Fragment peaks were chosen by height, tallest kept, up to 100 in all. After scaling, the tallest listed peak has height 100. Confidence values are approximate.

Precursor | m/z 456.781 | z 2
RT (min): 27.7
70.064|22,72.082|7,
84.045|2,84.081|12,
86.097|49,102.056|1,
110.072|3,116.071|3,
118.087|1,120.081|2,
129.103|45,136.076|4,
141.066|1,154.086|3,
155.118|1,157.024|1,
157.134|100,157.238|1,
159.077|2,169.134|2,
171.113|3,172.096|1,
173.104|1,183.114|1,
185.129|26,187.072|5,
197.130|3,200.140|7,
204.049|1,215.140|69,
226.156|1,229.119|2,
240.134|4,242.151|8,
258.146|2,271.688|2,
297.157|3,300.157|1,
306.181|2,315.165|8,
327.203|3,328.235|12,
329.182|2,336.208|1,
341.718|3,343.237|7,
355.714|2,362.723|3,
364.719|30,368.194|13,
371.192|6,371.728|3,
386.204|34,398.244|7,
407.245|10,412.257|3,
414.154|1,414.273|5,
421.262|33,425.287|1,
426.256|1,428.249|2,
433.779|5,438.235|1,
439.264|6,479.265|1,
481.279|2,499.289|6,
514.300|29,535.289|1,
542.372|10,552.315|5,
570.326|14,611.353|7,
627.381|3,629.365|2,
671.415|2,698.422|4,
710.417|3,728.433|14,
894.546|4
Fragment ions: 118.09: y1 +V; 215.14: y2 +P; 343.24: y3 +K; 414.27: y4 +A; 542.37: y5 +K; 271.69: y5^2; 671.42: y6 +E; 336.21: y6^2; 728.43: y7 +G; 364.72: y7^2; 421.26: y8^2 +L; 185.13: b2 +AL; 242.15: b3 +G; 371.19: b4 +E; 499.29: b5 +K; 570.33: b6 +A; 698.42: b7 +K; 398.24: b8^2 +P; 197.13: y2-H2O; 327.20: y6-H2O^2; 710.42: y7-H2O; 355.71: y7-H2O^2; 412.26: y8-H2O^2; 481.28: b5-H2O; 552.32: b6-H2O; 157.13: a2; 159.08: int(GE-CO); 171.11: int(LG); 187.07: int(GE); 200.14: int(KA); 226.16: int(KP); 240.13: int(EK-H2O); 258.15: int(EK); 297.16: int(GEK-H2O); 300.16: int(LGE); 315.17: int(GEK); 328.24: int(KAK); 329.18: int(EKA); 386.20: int(GEKA); 425.29: int(KAKP); 428.25: int(LGEK); 70.06: imm P; 72.08: imm V; 84.05: imm E-H2O; 84.08: imm K-NH3; 86.10: imm L/I; 102.06: imm E
Sequences that fit:
1. ALGEKAKPV (0.99)
Share of listed intensity explained: 76%
Backbone bonds with an ion: 8 of 8
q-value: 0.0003
Protein match: Apolipoprotein A-I (APOA1, P15497)
Protein positions: 224-232
Neutral mass: 911.547 Da

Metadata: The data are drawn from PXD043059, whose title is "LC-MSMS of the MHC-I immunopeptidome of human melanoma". Sampled organism(s): Homo sapiens. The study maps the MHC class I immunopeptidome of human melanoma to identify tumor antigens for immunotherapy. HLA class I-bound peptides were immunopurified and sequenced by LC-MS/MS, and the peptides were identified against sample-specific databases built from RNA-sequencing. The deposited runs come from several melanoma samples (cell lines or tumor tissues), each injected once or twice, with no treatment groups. The sample: extract: MHC class I immunoprecipitated peptides. Prep note: protease digestion skipped. These spectra were measured on orbitrap.